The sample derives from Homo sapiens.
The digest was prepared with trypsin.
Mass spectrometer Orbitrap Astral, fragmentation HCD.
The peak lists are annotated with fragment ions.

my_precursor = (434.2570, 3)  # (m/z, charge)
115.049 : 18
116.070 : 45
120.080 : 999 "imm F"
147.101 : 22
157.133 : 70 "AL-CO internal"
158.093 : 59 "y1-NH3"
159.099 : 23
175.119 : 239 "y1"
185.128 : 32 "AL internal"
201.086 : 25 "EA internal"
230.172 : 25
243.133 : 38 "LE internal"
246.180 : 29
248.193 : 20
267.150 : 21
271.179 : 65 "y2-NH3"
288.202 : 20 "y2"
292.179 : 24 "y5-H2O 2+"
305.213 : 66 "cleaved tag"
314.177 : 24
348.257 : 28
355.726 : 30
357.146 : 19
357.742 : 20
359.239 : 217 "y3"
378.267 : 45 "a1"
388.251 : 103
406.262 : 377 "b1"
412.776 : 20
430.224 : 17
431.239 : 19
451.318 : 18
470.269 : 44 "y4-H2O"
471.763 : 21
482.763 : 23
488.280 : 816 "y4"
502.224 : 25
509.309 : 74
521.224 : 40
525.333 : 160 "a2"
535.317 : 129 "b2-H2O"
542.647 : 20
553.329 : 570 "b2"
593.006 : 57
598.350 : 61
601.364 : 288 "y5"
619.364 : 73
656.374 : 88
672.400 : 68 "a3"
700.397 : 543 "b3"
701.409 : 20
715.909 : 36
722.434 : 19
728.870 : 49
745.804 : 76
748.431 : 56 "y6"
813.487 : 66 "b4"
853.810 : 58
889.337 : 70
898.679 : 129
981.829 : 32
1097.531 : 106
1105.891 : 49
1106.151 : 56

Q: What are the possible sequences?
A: [+304.2071]-TFFLEALR
P(correct): 99%
Other contenders: none